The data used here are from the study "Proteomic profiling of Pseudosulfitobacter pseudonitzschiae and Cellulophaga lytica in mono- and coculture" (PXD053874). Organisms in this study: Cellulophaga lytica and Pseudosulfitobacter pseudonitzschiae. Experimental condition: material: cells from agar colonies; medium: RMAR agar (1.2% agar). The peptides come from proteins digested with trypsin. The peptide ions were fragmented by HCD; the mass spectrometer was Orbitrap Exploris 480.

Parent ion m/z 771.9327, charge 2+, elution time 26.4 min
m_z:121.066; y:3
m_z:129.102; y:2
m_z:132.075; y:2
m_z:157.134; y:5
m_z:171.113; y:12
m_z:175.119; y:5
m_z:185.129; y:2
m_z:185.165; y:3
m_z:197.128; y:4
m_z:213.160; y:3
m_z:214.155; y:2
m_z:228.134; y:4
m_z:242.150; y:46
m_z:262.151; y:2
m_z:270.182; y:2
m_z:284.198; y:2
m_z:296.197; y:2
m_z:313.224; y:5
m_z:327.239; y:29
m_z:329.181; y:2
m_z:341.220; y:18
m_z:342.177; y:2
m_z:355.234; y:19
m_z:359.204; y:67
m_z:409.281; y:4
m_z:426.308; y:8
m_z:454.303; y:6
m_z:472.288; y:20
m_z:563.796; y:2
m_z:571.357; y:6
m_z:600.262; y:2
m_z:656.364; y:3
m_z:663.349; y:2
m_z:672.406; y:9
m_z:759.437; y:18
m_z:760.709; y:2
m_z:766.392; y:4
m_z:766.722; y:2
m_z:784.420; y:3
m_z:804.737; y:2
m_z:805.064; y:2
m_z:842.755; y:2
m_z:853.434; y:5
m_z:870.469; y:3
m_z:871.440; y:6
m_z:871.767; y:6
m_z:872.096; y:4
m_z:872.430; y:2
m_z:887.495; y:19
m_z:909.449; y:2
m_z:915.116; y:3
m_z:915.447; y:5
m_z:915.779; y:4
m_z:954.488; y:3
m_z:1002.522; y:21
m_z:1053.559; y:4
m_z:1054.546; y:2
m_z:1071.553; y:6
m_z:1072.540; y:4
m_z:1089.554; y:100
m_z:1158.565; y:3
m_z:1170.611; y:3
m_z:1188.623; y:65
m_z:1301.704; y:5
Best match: LGAIVSDQSTVIPSR
Assignment confidence: 99%
Could also be: none close
Mods: none
Protein: Pyridoxine/pyridoxamine 5'-phosphate oxidase (pdxH, F0RGI2)
Species: Cellulophaga lytica
Observed mass: 1541.851 Da
Order not fixed by the main ion series: L1-G2
Fragment matches: int AI-CO at 157.13, b(2) at 171.11, y(1) at 175.12, int AI at 185.13, int IV-CO at 185.17, int IV at 213.16, a(3) at 214.16, b(3) at 242.15, y(2) at 262.15, int AIV at 284.20, a(4) at 327.24, int GAIV at 341.22, y(3)-NH3 at 342.18, b(4) at 355.23, y(3) at 359.20, a(5) at 426.31, b(5) at 454.30, y(4) at 472.29, y(5) at 571.36, b(7) at 656.36, y(6) at 672.41, y(7) at 759.44, b(8) at 784.42, b(9)-H2O at 853.43, y(8)-NH3 at 870.47, y(8) at 887.50, b(10)-H2O at 954.49, y(9) at 1002.52, b(11)-H2O at 1053.56, b(11)-NH3 at 1054.55, y(10) at 1089.55, y(11)-H2O at 1170.61, y(11) at 1188.62, y(12) at 1301.70